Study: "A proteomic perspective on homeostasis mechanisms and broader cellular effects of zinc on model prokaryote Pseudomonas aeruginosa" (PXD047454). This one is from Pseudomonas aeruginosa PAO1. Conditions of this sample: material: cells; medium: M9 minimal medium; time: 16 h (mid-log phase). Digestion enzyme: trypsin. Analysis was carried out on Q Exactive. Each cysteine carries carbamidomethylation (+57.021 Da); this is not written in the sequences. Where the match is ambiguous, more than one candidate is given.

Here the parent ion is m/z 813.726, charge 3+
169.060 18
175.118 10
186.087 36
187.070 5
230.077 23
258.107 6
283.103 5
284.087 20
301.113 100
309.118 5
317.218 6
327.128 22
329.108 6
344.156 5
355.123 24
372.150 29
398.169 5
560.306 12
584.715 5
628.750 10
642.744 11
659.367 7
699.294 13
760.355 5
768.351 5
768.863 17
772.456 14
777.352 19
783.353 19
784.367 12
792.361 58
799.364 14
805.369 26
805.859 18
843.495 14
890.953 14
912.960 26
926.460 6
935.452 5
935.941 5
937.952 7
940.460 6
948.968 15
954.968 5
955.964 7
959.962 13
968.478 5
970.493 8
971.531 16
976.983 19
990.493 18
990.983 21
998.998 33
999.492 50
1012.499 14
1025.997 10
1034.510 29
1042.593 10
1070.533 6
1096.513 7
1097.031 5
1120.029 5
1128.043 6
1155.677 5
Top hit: ANDAAGDGTTTATVLAQAIVNEGLK and a calcium ion in place of two protons (+37.947 Da), position not fixed by the fragments, probability 90%
Protein: Chaperonin GroEL (groEL, P30718)
Organism: Pseudomonas aeruginosa
Observed mass: 2438.156 Da
Labelled peaks: 317.218 -> y3, 560.306 -> y5, 659.367 -> y6, 772.456 -> y7, 843.495 -> y8, 1042.593 -> y10, 1155.677 -> y11, 970.493 -> y19++, 998.998 -> y20++, 1034.510 -> y21++, 186.087 -> b2, 301.113 -> b3, 372.150 -> b4, 990.493 -> y20-NH3++, 1025.997 -> y21-NH3++, 169.060 -> b2-NH3, 283.103 -> b3-H2O, 284.087 -> b3-NH3, 355.123 -> b4-NH3, 344.156 -> a4, 187.070 -> int DA, 230.077 -> int ND, 258.107 -> int DAA, 999.492 -> y20++ isotope